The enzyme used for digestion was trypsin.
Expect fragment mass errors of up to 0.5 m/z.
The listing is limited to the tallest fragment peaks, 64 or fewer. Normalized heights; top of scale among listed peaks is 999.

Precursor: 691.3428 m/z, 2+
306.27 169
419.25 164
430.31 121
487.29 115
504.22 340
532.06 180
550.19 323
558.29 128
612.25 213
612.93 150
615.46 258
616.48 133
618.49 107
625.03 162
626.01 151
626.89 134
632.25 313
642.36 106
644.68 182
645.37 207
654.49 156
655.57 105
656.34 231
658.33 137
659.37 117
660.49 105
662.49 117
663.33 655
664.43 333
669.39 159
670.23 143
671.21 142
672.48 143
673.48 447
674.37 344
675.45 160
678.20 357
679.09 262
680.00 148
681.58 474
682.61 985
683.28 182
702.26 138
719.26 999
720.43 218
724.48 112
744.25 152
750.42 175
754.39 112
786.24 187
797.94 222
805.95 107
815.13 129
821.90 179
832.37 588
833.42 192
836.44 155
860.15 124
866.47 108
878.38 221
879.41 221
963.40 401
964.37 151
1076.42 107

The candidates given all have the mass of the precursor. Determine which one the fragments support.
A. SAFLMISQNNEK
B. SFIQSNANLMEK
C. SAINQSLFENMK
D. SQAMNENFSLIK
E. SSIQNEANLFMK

Candidate A: SAFLMISQNNEK. Tally of matched b and y ions: 13 for A, 0 for B, 1 for C, 2 for D and 1 for E.

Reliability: 99%
Matched peaks:
y4: 504.22
y5 +Q: 632.25
y6 +S: 719.26
y7 +I: 832.37
y8 +M: 963.40
y9 +L: 1076.42
y10^2 +F: 612.25
b4: 419.25
b5 +M: 550.19
b6 +I: 663.33
b7 +S: 750.42
b8 +Q: 878.38
y6-NH3: 702.26
b6-H2O: 645.37
precursor-H2O^2: 682.61
b6 isotope: 664.43
y6 isotope: 720.43
y7 isotope: 833.42
y8 isotope: 964.37